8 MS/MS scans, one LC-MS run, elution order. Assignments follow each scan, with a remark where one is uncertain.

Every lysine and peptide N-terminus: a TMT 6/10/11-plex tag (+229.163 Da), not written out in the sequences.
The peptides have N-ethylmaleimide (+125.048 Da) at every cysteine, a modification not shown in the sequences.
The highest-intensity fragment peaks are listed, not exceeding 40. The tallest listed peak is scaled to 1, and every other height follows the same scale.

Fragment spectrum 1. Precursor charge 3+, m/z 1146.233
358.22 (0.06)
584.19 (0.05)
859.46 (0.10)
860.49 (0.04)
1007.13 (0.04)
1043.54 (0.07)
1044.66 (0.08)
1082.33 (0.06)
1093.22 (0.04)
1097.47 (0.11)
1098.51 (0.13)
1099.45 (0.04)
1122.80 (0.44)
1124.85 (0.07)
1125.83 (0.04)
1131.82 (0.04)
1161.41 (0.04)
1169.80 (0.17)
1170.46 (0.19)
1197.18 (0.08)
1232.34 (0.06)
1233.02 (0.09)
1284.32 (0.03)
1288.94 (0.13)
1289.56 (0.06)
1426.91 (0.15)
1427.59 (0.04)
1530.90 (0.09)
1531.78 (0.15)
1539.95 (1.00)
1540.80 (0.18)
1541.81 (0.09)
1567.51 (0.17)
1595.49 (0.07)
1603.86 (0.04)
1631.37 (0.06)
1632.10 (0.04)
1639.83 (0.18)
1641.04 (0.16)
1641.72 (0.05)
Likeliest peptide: QPEGCVEPLRPQSGNTN(deam)TEALPSGWEQR via the M+1 peak [very low]; alternatively QPEGCVEPLRPQSGNTNTEALPSGWEQR via the M+2 peak [very low]; alternatively QPEGCVEPLRPQSGN(deam)TNTEALPSGWEQR via the M+1 peak [very low]
Species: Mus musculus
Ion assignments (best match): y7 (859.46); y9 (1043.54); y14 (1603.86); y21 2+ (1170.46); y23 2+ (1284.32); y25 2+ (1426.91); y27 2+ (1539.95); b1 (358.22); b3 (584.19); b7 (1097.47); b17 2+ (1082.33); b19 2+ (1197.18); b20 2+ (1233.02); b21 2+ (1288.94); b26 2+ (1567.51); b27 2+ (1631.37); y27-H2O 2+ (1530.90); y7 isotope (860.49)

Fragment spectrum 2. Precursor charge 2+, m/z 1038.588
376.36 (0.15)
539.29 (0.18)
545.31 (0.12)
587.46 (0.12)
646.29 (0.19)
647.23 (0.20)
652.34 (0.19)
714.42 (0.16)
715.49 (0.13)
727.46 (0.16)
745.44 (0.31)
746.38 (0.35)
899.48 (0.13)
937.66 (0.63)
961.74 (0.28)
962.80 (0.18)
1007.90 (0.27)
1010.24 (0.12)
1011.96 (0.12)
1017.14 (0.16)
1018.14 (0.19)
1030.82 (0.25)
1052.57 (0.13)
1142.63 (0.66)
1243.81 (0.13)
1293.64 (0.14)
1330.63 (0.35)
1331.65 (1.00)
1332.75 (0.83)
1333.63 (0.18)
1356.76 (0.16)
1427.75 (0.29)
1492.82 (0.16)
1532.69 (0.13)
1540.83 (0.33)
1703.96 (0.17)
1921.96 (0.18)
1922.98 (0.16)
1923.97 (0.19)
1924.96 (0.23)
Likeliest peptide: WETVPVSQSLQTNK via the M+1 peak [high]
Cleavages seen: 6 of 13; Species: Mus musculus
Ion assignments: y1 (376.36); y10 (1330.63); b2 (545.31); b3 (646.29); b4 (745.44); b9 (1243.81); b10 (1356.76); b4-H2O (727.46)

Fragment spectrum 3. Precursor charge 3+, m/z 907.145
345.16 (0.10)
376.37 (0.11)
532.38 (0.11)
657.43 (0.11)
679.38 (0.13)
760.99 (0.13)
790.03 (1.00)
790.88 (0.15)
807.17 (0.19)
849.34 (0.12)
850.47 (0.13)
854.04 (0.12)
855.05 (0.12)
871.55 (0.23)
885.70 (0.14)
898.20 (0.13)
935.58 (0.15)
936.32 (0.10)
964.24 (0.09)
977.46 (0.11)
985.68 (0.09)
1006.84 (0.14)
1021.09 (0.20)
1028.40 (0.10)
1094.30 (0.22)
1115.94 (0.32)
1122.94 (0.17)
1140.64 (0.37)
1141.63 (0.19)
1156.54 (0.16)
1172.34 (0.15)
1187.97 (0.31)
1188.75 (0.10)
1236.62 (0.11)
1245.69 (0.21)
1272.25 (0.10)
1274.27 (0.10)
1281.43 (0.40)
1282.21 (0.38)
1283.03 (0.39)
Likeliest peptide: DGSPYCEKDYQGLFGVK via the M+1 peak [very high]
Cleavages seen: 11 of 16
Ion assignments: y1 (376.37); y3 (532.38); y4 (679.38); y6 (849.34); y8 (1140.64); y10 2+ (807.17); y12 2+ (985.68); y12 3+ (657.43); y14 2+ (1115.94); y16 2+ (1187.97); b1 (345.16); b9 2+ (790.03); b11 2+ (935.58); b12 2+ (964.24); b14 2+ (1094.30); b15 2+ (1122.94); b16 2+ (1172.34); b10 2+ or y11 2+ (871.55); b6 or y7 (977.46); y8 isotope (1141.63)

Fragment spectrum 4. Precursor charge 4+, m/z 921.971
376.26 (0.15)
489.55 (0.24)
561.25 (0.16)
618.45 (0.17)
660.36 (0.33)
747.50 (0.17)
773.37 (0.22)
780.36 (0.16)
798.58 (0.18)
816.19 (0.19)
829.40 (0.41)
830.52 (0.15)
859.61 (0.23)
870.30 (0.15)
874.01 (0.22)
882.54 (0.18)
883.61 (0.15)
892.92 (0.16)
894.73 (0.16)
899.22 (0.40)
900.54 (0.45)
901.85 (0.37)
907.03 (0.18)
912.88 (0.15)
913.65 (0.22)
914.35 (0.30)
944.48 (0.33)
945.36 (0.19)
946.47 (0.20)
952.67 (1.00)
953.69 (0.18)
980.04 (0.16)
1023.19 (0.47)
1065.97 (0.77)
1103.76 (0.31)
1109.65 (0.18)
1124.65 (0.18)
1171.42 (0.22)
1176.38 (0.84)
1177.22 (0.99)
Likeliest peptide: GGVLSADDKEEMCRIEEEQSFEELK via the M+1 peak [very high]
Cleavages seen: 12 of 24; Species: Mus musculus
Ion assignments: y1 (376.26); y2 (489.55); y3 (618.45); y4 (747.50); y5 (894.73); y7 (1109.65); y17 3+ (914.35); y18 3+ (952.67); b7 (829.40); b8 (944.48); b11 2+ (780.36); b16 3+ (773.37); b17 3+ (816.19); b19 3+ (901.85); b21 3+ (980.04); b22 3+ (1023.19); b23 3+ (1065.97); b24 3+ (1103.76); b7 isotope (830.52); b8 isotope (945.36)

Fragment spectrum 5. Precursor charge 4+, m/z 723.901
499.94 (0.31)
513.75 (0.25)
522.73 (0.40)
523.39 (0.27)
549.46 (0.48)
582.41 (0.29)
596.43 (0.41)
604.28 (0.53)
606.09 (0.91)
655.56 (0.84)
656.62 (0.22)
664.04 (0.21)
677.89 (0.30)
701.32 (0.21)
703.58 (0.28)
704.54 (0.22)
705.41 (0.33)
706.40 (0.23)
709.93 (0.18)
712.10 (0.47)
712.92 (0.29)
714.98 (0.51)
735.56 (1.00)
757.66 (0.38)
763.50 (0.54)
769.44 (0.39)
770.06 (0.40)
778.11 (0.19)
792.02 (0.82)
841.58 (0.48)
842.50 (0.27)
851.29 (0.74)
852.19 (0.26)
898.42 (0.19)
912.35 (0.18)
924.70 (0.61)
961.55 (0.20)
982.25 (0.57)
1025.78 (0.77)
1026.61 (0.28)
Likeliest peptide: TGSETHSDFYDIVLVAAPLNRK via the M+1 peak [very high]
Cleavages seen: 11 of 21; Species: Mus musculus
Ion assignments: y11 2+ (712.10); y12 2+ (769.44); y13 2+ (851.29); y14 2+ (924.70); y15 2+ (982.25); y16 2+ (1025.78); b4 (604.28); b5 (705.41); b8 2+ (522.73); b9 2+ (596.43); b10 2+ (677.89); b11 2+ (735.56); b12 2+ (792.02); b13 2+ (841.58); b14 2+ (898.42)

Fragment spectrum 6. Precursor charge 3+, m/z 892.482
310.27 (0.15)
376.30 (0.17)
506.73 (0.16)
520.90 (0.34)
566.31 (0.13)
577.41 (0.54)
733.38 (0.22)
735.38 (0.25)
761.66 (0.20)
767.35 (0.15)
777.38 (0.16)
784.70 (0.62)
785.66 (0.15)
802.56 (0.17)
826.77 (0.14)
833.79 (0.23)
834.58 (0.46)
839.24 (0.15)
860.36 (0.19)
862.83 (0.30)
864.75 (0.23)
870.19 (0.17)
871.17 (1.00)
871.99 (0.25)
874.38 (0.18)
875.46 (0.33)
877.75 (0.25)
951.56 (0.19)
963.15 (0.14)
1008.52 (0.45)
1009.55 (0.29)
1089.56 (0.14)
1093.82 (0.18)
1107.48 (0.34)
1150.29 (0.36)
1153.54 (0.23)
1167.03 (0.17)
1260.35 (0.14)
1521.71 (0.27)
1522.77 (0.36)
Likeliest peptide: INGAM(ox)NGHLPFAVVGSMDEIK via the M+1 peak [moderate]; alternatively INGAM(ox)N(deam)GHLPFAVVGSMDEIK [very low]; alternatively IN(deam)GAM(ox)NGHLPFAVVGSMDEIK [very low]
Species: Mus musculus
Ion assignments (best match): y1 (376.30); y4 (733.38); y6 (951.56); y7 (1008.52); y8 (1107.48); y12 (1521.71); y12 2+ (761.66); y20 2+ (1167.03); b8 2+ (520.90); b9 (1153.54); b9 2+ (577.41); b13 2+ (784.70); b14 2+ (833.79); b15 2+ (862.83); b19 2+ (1093.82); b20 2+ (1150.29); y8-H2O (1089.56); a7 (875.46); y7 isotope (1009.55)

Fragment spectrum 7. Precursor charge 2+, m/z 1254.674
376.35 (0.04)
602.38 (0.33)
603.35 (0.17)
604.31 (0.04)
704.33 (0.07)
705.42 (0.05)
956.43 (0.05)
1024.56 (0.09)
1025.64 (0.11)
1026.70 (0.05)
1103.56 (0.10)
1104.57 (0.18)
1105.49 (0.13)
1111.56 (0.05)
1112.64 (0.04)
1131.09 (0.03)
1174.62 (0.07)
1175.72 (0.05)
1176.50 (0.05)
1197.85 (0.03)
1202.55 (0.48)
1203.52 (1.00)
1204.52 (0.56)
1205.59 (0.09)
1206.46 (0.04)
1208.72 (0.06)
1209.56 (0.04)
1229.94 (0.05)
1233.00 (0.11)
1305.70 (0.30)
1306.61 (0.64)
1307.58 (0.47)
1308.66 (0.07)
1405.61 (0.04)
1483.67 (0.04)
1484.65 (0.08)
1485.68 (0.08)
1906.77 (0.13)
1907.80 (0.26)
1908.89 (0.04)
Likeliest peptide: SCGPSGLFVPPSPPLDPEK via the M+1 peak [high]
Cleavages seen: 8 of 18; Species: Mus musculus
Ion assignments: y1 (376.35); y3 (602.38); y7 (1024.56); y8 (1111.56); y9 (1208.72); y10 (1305.70); b7 (956.43); b8 (1103.56); b9 (1202.55); b12 (1483.67); a9 (1174.62); y3 isotope (603.35); y8 isotope (1112.64); y9 isotope (1209.56)

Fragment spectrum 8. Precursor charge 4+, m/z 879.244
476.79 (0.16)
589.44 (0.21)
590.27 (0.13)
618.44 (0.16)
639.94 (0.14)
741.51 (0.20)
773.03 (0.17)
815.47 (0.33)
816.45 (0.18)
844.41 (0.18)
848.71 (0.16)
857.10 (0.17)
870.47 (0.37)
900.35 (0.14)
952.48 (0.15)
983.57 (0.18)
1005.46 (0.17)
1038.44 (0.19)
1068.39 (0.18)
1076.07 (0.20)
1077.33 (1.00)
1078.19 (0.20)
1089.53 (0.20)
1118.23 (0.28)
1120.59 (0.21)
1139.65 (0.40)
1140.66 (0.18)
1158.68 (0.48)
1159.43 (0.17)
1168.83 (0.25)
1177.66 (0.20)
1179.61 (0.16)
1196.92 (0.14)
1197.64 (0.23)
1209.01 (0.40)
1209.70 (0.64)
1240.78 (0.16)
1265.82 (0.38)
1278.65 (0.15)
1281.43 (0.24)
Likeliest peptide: LAQAGAEILTYPSAFGSVTGPAHWEVLLRAR via the M+3 peak [low]
Ion assignments: y9 (1179.61); y20 2+ (1076.07); b6 (741.51); b7 (870.47); b8 (983.57); b10 (1197.64); b29 3+ (1089.53)

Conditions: Biological source: Mus musculus. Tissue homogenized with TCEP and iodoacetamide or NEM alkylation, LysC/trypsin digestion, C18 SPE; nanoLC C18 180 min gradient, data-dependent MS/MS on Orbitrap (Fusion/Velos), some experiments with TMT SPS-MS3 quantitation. For digestion, trypsin was used. Instrument: LTQ Orbitrap Velos, CID. The fragment scans are low resolution (about ±0.5 m/z).